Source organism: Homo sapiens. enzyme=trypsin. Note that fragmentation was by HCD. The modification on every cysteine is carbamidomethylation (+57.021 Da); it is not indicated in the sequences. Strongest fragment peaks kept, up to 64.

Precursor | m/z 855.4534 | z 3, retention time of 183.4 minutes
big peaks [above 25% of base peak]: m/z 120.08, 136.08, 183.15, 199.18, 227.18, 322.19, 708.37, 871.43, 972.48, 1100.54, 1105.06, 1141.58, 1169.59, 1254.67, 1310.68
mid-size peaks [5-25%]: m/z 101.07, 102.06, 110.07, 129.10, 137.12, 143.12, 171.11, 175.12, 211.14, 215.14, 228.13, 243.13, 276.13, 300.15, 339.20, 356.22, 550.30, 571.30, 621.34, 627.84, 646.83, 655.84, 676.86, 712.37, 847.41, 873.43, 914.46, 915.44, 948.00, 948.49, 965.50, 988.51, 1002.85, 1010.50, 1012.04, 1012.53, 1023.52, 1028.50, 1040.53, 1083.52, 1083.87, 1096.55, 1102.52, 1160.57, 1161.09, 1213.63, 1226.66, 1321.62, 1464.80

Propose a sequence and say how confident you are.
1. LLEGEESRINLPIQTYSALN[+0.9840]FR, probability 99%

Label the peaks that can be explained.
199.18: a2, 322.19: y2, 1169.59: y20^2, 227.18: b2, 1254.67: b11, 972.48: y8, 120.08: immonium F, 1100.54: y9, 708.37: y6, 871.43: y7, 1105.06: y19^2, 1310.68: y11, 183.15: int. LP-CO, 136.08: immonium Y, 1141.58: b10, 339.20: int. PIQ, 655.84: y11^2, 627.84: b11^2, 571.30: b10^2, 1012.53: y17^2 isotope, 211.14: int. LP, 101.07: immonium Q, 1083.52: y9-NH3, 1464.80: b13, 621.34: y5, 175.12: y1, 1161.09: y20-NH3^2, 300.15: int. LEG, 1012.04: y17^2, 1160.57: y20-H2O^2, 243.13: int. LE, 550.30: y4, 1213.63: y10, 914.46: b8, 228.13: int. IN, 102.06: immonium E, 1096.55: y19-NH3^2, 215.14: int. LE-CO, 356.22: b3, 646.83: y11-H2O^2

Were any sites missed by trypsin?
1; cleavage was missed after R8.

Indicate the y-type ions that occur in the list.
y1, y2, y4, y5, y6, y7, y8, y9, y10, y11, y17, y19 and y20.

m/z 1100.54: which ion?
m/z 1100.54: y9, the last 9 residues (QTYSALNFR), charge 1+.